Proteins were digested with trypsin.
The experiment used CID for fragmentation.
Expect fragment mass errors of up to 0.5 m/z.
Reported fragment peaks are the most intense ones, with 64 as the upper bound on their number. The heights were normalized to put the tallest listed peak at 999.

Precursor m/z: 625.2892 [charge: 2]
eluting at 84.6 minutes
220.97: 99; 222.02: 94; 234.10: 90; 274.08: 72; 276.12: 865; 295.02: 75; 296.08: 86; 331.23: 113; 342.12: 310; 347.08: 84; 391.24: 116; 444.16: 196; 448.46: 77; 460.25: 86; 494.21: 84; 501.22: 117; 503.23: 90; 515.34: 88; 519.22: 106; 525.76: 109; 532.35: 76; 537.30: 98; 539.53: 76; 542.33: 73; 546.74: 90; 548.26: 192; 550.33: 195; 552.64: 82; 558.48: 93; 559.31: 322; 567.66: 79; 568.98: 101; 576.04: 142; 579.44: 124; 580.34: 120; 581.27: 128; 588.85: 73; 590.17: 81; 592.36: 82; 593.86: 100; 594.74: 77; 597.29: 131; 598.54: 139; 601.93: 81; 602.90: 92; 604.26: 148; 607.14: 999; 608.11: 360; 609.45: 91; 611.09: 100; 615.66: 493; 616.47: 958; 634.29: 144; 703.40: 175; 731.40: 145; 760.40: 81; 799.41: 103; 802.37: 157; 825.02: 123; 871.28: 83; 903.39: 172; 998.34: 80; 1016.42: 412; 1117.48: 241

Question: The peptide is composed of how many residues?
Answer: Number of residues: 11.

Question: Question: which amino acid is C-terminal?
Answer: Asparagine, written N.

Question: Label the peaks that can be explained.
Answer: 1016.42 b(9); 1117.48 b(10); 903.39 b(8); 802.37 b(7); 731.40 y(7); 634.29 b(5); 501.22 b(4)-H2O; 519.22 b(4) or y(5); 234.10 y(2); 347.08 y(3); 448.46 y(4)

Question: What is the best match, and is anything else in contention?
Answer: EQNFDPATITN
Confidence: 99%
Also possible: none

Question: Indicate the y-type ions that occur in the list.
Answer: y2, y3, y4 and y7.